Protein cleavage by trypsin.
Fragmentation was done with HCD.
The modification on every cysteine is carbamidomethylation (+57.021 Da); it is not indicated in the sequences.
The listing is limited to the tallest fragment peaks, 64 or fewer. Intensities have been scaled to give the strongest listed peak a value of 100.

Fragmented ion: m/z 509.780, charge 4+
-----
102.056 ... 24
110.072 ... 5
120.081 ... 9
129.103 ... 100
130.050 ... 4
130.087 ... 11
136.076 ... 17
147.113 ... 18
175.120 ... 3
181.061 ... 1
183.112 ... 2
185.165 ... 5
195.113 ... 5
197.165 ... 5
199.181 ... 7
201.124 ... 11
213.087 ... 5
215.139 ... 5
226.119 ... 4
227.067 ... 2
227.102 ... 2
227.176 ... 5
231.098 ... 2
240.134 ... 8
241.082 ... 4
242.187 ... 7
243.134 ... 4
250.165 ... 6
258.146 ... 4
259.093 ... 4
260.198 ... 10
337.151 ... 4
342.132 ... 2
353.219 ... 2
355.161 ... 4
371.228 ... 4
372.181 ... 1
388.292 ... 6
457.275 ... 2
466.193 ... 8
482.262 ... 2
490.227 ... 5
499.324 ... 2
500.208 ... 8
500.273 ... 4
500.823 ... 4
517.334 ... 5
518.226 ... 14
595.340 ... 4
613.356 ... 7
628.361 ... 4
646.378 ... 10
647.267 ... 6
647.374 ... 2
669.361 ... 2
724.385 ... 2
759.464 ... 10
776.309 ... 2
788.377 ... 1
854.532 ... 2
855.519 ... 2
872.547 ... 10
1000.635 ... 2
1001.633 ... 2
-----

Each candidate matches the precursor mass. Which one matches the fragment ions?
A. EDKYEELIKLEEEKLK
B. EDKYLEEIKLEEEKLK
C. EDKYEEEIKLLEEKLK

Answer: C (EDKYEEEIKLLEEKLK).

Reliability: strong, 90%
Marked peaks: 102.056: a1, 129.103: y1-18, 130.087: y1-17, 136.076: Imm-Y, 147.113: y1, 227.067: b2-18, 242.187: y2-18, 250.165: y4-18(2+), 260.198: y2, 355.161: b3-18, 371.228: y6-18(2+), 388.292: y3, 499.324: y4-18, 500.273: int EEIK, 500.823: y8(2+), 517.334: y4, 518.226: b4-18, 628.361: y5-18, 646.378: y5, 647.267: b5-18, 759.464: y6, 776.309: b6-18, 854.532: y7-18, 855.519: y7-17, 872.547: y7, 1000.635: y8, 1001.633: y8+i